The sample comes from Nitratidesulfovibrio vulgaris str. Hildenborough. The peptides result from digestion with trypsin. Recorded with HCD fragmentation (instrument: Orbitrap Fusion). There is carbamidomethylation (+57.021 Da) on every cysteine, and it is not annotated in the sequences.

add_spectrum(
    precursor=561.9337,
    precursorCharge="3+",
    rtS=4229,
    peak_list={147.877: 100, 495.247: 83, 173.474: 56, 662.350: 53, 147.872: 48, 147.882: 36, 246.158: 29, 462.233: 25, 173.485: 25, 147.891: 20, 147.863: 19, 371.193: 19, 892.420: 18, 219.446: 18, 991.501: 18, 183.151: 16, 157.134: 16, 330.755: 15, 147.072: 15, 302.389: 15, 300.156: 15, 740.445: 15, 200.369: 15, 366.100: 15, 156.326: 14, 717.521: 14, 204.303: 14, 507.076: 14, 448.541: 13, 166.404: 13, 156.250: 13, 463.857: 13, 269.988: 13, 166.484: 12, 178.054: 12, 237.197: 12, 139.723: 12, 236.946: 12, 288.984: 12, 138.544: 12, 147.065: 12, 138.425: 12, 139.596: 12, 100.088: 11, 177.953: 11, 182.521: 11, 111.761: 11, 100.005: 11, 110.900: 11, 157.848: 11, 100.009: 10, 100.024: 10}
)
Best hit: KIDMVCSGMSITDAR
Posterior probability: 60%
Close rivals: none close
Precursor neutral mass: 1682.779 Da
Annotation: 246.158: y2 | 462.233: y4 | 662.350: y6